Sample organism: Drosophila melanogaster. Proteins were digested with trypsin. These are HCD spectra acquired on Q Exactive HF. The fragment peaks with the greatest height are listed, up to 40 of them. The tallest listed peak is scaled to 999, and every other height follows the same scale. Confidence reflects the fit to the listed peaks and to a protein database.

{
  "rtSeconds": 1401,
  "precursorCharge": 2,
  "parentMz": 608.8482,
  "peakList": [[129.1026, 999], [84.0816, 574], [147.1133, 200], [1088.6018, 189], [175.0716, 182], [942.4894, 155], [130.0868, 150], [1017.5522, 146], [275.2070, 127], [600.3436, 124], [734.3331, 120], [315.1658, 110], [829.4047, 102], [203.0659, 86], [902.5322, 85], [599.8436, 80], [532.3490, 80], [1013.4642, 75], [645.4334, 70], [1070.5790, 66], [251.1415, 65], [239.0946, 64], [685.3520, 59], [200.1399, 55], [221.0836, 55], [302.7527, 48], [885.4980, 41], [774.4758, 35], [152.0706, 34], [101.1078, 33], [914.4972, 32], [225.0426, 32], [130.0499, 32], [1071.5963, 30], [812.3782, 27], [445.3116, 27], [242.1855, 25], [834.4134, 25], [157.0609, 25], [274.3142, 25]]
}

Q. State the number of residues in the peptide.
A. The peptide has 11 residues.

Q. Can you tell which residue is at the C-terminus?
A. Lysine, K.

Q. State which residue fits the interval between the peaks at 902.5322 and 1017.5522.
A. Taking the difference yields 115.0200, in agreement with aspartate (D), residue mass 115.0269.

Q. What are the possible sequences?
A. KADQEISGLKK - almost certain

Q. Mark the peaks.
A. 129.1026 y1-H2O; 84.0816 imm(K-NH3); 147.1133 y1; 1088.6018 y10; 942.4894 b9; 130.0868 y1-NH3; 1017.5522 y9; 275.2070 y2; 600.3436 precursor-NH3++; 315.1658 b3; 829.4047 b8; 902.5322 y8; 599.8436 precursor-H2O++; 532.3490 y5; 645.4334 y6; 1070.5790 b10; 685.3520 b6; 200.1399 b2; 885.4980 y8-NH3; 774.4758 y7; 101.1078 a1; 914.4972 a9; 812.3782 b8-NH3; 445.3116 y4; 242.1855 internal-LK